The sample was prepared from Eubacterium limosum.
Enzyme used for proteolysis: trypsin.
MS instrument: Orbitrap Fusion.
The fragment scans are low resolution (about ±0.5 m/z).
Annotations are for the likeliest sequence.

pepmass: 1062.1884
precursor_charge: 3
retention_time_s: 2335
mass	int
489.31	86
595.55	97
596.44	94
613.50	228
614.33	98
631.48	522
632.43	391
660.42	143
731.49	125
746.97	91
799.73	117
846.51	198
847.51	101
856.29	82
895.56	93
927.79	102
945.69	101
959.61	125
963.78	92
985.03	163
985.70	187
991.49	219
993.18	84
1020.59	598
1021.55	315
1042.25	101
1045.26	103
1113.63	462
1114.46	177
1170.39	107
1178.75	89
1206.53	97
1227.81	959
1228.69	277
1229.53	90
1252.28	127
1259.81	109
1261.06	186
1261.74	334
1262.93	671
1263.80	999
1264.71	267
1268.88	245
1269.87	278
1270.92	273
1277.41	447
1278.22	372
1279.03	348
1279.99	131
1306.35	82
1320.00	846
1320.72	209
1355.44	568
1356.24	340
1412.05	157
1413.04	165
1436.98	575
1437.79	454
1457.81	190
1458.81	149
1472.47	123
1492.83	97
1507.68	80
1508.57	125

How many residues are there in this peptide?
The peptide is 29 residues long.

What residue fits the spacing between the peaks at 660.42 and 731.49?
Measured gap 71.07 versus residue mass 71.04: a match to alanine (A).

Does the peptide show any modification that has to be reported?
None to report.

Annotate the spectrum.
489.31: y8++, 856.29: y14++, 985.03: y16++ +EE, 1020.59: y17++ +A, 1113.63: y19++ +VS, 1227.81: y21++ +DL, 1262.93: y22++ +A, 1320.00: y23++ +I, 1355.44: y24++ +A, 1436.98: y25++ +Y, 1472.47: y26++ +A, 1507.68: y27++ +A, 660.42: b7, 731.49: b8 +A, 959.61: b10 +DL, 846.51: y7 or b9, 1170.39: y20++ or b22++

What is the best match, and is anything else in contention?
VAAAYAIADLVSAEELNEDYVMPSPFDKR
Confidence in the match: firm
Alternatives: none in contention